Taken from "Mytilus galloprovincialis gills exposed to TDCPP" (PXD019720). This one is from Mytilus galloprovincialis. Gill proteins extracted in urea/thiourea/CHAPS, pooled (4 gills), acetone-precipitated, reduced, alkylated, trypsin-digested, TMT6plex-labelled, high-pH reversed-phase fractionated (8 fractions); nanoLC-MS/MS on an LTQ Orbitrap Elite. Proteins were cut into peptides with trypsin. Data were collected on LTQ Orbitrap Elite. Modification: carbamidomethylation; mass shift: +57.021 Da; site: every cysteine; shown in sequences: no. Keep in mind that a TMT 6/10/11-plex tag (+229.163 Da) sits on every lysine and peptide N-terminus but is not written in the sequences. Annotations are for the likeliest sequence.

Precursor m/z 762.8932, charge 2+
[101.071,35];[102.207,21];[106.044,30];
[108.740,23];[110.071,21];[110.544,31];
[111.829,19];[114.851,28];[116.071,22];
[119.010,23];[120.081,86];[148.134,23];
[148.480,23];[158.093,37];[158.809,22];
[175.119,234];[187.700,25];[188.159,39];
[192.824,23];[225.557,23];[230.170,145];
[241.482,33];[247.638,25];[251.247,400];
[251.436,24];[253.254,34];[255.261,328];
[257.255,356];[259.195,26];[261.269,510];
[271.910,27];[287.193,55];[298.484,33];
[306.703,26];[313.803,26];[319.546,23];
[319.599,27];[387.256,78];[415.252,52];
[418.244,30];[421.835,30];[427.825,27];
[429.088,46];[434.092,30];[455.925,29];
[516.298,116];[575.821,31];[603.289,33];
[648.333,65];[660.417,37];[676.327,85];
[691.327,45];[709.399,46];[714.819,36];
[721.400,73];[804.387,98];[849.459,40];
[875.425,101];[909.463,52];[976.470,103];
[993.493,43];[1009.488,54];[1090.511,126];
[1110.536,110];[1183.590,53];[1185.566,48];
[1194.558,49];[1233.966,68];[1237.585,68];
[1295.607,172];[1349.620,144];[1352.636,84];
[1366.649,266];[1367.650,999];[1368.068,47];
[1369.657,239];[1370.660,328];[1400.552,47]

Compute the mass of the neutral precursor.
Applying (m/z − 1.00728) × 2 yields 1523.772 Da.

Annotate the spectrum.
- y1, 175.12
- y6, 721.40
- y7, 849.46
- y8, 1009.49
- y9, 1110.54
- b1, 287.19
- b2, 415.25
- b3, 516.30
- b4, 676.33
- b5, 804.39
- b6, 875.43
- b7, 976.47
- b8, 1090.51
- b9, 1237.59
- y1-17, 158.09
- y3-17, 418.24
- a1, 259.20
- a2, 387.26
- a4, 648.33
- Imm-Q, 101.07
- Imm-F, 120.08
- whole tag, 230.17

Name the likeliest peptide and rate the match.
#1 GQTCQATNFLR - 99%

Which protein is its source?
PAN2 (A0A126Q9B5), residues 587 to 597 (shared; other genes: 1).

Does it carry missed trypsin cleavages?
None.